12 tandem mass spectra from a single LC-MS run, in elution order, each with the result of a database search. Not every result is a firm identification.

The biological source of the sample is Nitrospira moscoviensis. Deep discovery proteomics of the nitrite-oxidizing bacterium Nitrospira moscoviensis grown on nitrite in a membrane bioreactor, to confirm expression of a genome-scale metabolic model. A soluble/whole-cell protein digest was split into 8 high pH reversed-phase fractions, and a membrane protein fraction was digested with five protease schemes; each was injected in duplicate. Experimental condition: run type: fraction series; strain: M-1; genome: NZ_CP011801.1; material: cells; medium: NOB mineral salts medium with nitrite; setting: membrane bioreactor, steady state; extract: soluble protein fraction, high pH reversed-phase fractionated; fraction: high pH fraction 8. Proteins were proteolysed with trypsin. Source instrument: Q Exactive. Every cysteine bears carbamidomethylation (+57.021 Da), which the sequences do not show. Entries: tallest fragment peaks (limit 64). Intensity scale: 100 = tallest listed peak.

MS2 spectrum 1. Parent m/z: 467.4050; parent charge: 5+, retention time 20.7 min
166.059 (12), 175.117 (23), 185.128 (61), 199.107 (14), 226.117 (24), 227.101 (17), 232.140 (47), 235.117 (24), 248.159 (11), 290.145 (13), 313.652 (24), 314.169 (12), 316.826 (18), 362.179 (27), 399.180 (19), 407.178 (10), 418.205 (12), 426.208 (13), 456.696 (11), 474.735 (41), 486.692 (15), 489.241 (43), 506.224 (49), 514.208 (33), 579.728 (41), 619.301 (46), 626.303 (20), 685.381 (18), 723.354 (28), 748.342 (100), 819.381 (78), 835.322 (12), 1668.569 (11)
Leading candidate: MDDTRTDHADPEPGAPHAADGR as its M+1 isotope
Conf.: 99%
Next best: none found
Labelled peaks: 232.140: y2; 489.241: y5; 579.728: b10 2+; 474.735: y10 2+; 723.354: y7; 362.179: y7 2+; 313.652: y6 2+; 226.117: int(PGA); 175.117: y1; 626.303: y6; 316.826: y10 3+; 486.692: b8 2+; 426.208: y9 2+; 418.205: y4; 835.322: b7

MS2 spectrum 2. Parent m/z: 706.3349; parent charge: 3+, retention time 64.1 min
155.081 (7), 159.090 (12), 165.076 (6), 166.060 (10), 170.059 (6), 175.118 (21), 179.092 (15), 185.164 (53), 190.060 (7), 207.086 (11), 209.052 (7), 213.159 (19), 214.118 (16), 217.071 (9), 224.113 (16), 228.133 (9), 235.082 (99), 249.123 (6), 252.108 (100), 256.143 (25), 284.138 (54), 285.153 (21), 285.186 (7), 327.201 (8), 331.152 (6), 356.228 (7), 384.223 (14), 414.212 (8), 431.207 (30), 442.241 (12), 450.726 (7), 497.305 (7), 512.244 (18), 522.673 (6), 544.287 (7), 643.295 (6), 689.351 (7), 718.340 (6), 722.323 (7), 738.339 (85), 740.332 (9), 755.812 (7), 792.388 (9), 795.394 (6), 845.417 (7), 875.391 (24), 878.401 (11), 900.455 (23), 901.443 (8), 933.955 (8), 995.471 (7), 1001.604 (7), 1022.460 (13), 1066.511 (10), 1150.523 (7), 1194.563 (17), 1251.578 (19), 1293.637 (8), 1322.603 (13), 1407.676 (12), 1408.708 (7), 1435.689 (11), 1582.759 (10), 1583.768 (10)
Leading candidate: NHPWFLATQFHPEYSSR
Conf.: 99%
Next best: none found
Labelled peaks: 252.108: b2; 235.082: b2-NH3; 738.339: y6; 284.138: int(PW); 431.207: int(PWF); 256.143: int(PW-CO); 875.391: y7; 175.118: y1; 1251.578: y10; 512.244: y4; 224.113: a2; 1022.460: y8; 1322.603: y11; 159.090: imm. W; 1435.689: y12; 1583.768: y13 isotope; 1582.759: y13; 1150.523: y9; 544.287: int(PWFL); 795.394: b6; 331.152: b3-H2O; 718.340: y12 2+

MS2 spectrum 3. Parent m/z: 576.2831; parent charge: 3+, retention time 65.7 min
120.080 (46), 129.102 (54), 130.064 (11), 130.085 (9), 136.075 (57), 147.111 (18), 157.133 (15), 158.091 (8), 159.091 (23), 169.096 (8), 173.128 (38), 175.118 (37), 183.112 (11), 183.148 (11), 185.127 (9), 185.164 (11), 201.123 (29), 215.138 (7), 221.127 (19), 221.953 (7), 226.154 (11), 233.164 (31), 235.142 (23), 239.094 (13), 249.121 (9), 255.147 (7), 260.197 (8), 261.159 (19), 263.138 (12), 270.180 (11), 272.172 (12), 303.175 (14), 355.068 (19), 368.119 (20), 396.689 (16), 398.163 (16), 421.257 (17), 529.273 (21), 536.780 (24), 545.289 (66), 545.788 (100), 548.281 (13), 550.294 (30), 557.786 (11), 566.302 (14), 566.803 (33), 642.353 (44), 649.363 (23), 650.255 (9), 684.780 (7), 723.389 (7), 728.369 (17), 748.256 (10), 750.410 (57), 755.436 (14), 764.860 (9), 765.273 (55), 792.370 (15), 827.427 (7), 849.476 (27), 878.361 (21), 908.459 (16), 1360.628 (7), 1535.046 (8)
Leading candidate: N(deam)DHPANDIVTVEFVR
Conf.: 95%
Next best: none found
Labelled peaks: 750.410: y6; 765.273: b7; 120.080: imm. F; 175.118: y1; 550.294: y4; 849.476: y7; 649.363: y5; 878.361: b8; 368.119: b3; 421.257: y3; 398.163: int(PAND); 748.256: b7-NH3; 650.255: b6; 158.091: y1-NH3

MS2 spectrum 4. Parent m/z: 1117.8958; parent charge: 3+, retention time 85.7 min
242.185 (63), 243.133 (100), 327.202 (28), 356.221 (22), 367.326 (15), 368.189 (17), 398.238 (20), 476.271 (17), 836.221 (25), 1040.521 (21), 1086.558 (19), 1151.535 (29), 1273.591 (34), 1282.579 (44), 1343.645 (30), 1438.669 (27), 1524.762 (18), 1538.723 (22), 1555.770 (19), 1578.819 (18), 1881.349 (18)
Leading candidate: IELKPEQEYIVDNSHLVAWSATTSYSIEK as its M+1 isotope
Conf.: 55%
Next best: another sequence or form - 45%
Labelled peaks: 243.133: b2; 1343.645: y12; 356.221: b3; 476.271: y4

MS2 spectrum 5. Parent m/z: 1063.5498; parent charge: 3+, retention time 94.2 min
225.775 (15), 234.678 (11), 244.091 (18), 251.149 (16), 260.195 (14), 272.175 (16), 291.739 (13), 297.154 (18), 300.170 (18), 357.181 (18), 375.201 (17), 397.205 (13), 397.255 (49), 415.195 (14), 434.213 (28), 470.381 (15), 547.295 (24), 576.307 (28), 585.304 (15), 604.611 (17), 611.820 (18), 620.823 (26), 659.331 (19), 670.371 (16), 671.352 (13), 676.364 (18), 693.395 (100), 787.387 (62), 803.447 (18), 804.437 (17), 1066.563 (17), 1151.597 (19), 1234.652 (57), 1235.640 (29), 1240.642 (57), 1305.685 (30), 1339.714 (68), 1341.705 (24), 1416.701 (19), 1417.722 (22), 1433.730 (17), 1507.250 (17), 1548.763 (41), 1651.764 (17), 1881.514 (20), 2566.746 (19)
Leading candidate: GVFAFHQPATLAVWLDQAGLNEQPAQHLK as its M+2 isotope
Conf.: 90%
Next best: none found
Labelled peaks: 693.395: y6; 1339.714: b13; 787.387: b7; 1240.642: b12; 1234.652: y11; 397.255: y3; 1548.763: y14; 1305.685: y12; 434.213: b8-NH3 2+; 576.307: b11-H2O 2+; 620.823: b12 2+; 547.295: int(PAQHL); 659.331: b6; 1151.597: b11-H2O; 1416.701: y13-NH3; 297.154: int(QPA); 244.091: int(DQ); 611.820: b12-H2O 2+; 300.170: int(WL); 1433.730: y13; 375.201: b4; 804.437: y7-NH3; 1507.250: y27-NH3 2+; 670.371: b13 2+; 251.149: int(HL); 272.175: int(WL-CO); 585.304: b11 2+; 260.195: y2; 415.195: int(WLD)

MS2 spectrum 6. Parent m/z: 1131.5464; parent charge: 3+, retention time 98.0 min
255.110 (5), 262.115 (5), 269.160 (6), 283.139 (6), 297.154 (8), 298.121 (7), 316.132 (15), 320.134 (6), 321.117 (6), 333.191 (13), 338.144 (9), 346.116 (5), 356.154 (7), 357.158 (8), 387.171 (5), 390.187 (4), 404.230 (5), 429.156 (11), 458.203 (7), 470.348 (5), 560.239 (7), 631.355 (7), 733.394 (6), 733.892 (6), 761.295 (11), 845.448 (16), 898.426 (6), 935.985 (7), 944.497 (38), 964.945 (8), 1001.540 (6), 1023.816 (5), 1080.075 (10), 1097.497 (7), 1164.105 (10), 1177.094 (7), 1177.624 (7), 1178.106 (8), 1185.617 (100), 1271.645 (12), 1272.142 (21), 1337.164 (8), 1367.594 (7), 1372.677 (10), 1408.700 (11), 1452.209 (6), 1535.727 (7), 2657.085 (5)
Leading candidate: GGFPMSAAMGDPNASIPTPQPVLTRPMFGSFGR as its M+1 isotope
Conf.: 90%
Next best: none found
Labelled peaks: 1185.617: y22 2+; 944.497: y17 2+; 1272.142: y24 2+ isotope; 845.448: y15 2+; 316.132: int(PMS); 1271.645: y24 2+; 1080.075: y20 2+; 1372.677: y26 2+; 1337.164: y25 2+; 298.121: int(PMS-H2O); 1177.094: y22-NH3 2+; 935.985: y17-NH3 2+; 458.203: int(PMSAA); 283.139: int(PNA); 898.426: y8; 387.171: int(PMSA); 262.115: b3

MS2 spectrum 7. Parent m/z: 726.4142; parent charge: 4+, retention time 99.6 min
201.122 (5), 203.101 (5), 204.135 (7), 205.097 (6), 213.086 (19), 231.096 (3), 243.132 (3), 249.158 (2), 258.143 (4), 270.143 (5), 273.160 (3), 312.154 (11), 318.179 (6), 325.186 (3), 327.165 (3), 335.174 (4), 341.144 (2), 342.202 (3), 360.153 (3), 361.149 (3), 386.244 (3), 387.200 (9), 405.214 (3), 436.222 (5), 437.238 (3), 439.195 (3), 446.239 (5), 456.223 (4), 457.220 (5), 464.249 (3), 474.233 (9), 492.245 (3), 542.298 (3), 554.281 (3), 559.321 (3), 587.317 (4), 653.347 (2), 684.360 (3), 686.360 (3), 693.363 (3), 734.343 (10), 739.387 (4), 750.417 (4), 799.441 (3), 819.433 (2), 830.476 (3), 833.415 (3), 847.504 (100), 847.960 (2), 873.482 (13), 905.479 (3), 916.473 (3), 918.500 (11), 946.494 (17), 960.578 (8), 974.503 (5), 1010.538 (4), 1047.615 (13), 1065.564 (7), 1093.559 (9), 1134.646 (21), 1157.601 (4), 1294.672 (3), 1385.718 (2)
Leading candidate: no reliable match

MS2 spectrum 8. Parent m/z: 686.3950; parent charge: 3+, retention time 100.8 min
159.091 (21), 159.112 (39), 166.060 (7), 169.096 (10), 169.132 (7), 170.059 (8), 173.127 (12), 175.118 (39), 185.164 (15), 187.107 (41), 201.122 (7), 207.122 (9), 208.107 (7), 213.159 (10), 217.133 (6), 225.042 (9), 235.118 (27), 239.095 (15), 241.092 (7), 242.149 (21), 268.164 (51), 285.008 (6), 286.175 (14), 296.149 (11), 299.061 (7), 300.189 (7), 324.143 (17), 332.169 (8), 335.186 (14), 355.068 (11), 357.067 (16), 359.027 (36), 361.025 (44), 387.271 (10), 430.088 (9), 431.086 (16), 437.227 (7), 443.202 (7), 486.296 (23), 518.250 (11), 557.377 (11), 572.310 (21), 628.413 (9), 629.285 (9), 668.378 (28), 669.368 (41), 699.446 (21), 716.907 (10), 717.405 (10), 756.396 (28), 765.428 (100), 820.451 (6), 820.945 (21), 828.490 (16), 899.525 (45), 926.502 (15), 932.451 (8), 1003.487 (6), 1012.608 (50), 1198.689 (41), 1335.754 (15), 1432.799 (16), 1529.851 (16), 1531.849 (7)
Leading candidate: VSVLQPPHWLAEAAAVIVR as its M+1 isotope
Conf.: 99%
Next best: none found
Labelled peaks: 765.428: y14 2+; 268.164: b3-H2O; 1012.608: y10; 899.525: y9; 187.107: b2; 1198.689: y11; 175.118: y1; 159.112: a2; 668.378: y12 2+; 235.118: int(PH); 820.945: y15-NH3 2+; 159.091: imm. W; 699.446: y7; 242.149: int(LQ); 324.143: int(HW); 828.490: y8; 1529.851: y14; 1432.799: y13; 1335.754: y12; 185.164: int(VL-CO); 286.175: b3; 557.377: y5; 296.149: int(HW-CO); 518.250: int(PPHW); 213.159: int(VL); 169.096: b2-H2O; 717.405: y13 2+ isotope; 716.907: y13 2+; 387.271: y3; 207.122: int(PH-CO); 628.413: y6; 332.169: int(PPH); 300.189: int(SVL); 437.227: int(HWL); 820.451: y15-H2O 2+

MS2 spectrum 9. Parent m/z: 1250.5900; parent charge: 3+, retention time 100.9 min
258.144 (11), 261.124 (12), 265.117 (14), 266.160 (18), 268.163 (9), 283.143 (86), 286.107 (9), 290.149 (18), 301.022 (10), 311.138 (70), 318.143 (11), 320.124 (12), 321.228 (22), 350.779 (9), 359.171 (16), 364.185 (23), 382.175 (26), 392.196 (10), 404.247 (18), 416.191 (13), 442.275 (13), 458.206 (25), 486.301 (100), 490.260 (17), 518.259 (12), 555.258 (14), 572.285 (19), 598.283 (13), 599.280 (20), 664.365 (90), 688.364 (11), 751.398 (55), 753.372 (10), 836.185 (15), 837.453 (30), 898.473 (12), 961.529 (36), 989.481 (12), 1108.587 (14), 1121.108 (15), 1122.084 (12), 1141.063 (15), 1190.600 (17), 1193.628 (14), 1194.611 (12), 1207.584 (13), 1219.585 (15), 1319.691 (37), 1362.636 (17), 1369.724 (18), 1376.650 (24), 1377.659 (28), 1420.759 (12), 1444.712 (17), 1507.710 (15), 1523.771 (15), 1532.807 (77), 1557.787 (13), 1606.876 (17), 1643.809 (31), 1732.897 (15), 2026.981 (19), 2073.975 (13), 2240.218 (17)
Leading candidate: FYFAASSELFGDAVESPQNEHTPFNPISPYGISK as its M+3 isotope
Conf.: 50%
Next best: FYFAASSELFGDAVESPQN(deam)EHTPFNPISPYGISK as its M+2 isotope - 30%; FYFAASSELFGDAVESPQ(deam)NEHTPFNPISPYGISK as its M+2 isotope - 10%
A deamidated peptide is hard to tell from a heavier isotope of the unmodified one.
Labelled peaks (top candidate): 664.365: y6; 283.143: a2; 311.138: b2; 751.398: y7; 1319.691: y12; 961.529: y9; 382.175: int(YFA); 458.206: b3; 404.247: y4; 290.149: int(FAA); 359.171: int(PFN); 1557.787: y14; 1420.759: y13; 518.259: int(PYGIS); 320.124: int(FGD); 258.144: int(GIS); 318.143: int(PYG)

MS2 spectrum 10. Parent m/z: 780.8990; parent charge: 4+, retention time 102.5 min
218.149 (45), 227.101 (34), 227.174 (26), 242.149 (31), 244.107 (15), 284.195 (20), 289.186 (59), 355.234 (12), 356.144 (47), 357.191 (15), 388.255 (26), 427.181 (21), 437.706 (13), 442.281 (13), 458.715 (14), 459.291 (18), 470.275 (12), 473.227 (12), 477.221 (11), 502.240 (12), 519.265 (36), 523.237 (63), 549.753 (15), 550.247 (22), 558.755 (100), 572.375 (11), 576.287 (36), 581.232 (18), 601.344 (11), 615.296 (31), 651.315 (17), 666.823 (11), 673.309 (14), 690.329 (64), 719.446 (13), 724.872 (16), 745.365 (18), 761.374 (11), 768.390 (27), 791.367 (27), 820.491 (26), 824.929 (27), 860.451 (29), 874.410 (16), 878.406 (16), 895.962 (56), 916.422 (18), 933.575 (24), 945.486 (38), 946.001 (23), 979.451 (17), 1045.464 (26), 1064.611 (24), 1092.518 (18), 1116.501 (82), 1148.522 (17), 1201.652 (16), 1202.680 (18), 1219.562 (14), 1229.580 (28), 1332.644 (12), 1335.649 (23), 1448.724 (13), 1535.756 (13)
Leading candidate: GNPAHVNPEEALVAALSSCHMLTFLAVAAK as its M+2 isotope
Conf.: 99%
Next best: none found
Labelled peaks: 558.755: b11 2+; 1116.501: b11; 690.329: b7; 523.237: b10 2+; 289.186: y3; 895.962: y17 2+; 356.144: int(PEE); 218.149: y2; 576.287: b6; 519.265: int(PAHVN); 227.101: int(PE); 242.149: int(VAA); 615.296: b12 2+; 860.451: y16 2+; 1229.580: b12; 824.929: y15 2+; 768.390: y14 2+; 388.255: y4; 1045.464: b10; 820.491: y8; 933.575: y9; 1064.611: y10; 550.247: b11-NH3 2+; 427.181: int(PEEA); 284.195: int(ALV); 916.422: b9; 459.291: y5; 724.872: y13 2+; 549.753: b11-H2O 2+; 673.309: b7-NH3; 458.715: b9 2+; 1448.724: y13; 719.446: y7; 1535.756: y14; 355.234: int(ALVA); 601.344: y11 2+; 477.221: b5; 572.375: y6

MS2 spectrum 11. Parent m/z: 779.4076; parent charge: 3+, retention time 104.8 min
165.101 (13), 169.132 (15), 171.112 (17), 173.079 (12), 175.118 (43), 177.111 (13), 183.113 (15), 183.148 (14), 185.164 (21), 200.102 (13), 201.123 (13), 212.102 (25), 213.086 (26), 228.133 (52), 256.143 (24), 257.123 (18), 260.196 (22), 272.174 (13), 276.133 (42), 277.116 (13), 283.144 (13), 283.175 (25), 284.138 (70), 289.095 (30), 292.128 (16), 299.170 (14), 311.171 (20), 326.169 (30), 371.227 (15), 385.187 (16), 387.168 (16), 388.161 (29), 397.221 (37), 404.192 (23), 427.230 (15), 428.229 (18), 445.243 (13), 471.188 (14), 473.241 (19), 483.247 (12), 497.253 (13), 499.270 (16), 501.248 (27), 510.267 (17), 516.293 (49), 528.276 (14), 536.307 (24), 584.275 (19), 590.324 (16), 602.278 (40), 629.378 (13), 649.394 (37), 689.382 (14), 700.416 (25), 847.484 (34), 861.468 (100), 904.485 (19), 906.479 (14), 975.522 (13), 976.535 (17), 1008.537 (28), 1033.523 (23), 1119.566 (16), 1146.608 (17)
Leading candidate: GAVQATPWIFQQFPDLFEIK as its M+1 isotope
Conf.: 90%
Next best: none found
Labelled peaks: 861.468: y7; 228.133: b3; 602.278: int(PDLFE); 397.221: int(PWI); 649.394: y5; 326.169: int(PDL); 1008.537: y8; 501.248: int(QQFP); 536.307: y4; 404.192: int(FQQ); 260.196: y2; 473.241: int(FPDL); 510.267: b6-H2O; 385.187: int(TPW); 1119.566: y9-NH3; 427.230: b5; 371.227: y3-H2O; 528.276: b6; 299.170: int(AVQ); 906.479: b9-H2O

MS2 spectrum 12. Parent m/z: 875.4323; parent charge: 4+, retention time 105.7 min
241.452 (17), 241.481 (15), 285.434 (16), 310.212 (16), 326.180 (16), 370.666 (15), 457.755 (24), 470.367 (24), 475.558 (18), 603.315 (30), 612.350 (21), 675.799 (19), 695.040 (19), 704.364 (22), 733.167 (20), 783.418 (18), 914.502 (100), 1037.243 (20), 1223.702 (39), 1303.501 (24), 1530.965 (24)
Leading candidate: GDCTWHEFAQAIVQ(deam)EMGLTVPVLPITTAQAGR as its M+1 isotope
Conf.: 35%
Next best: GDCTWHEFAQAIVQEMGLTVPVLPITTAQAGR as its M+2 isotope - 20%; another sequence or form - 45%
A deamidated peptide is hard to tell from a heavier isotope of the unmodified one.
Labelled peaks (top candidate): 914.502: y9; 1223.702: y12; 603.315: y6; 1303.501: b11; 457.755: y9 2+; 704.364: y7; 612.350: y12 2+; 310.212: int(PVL)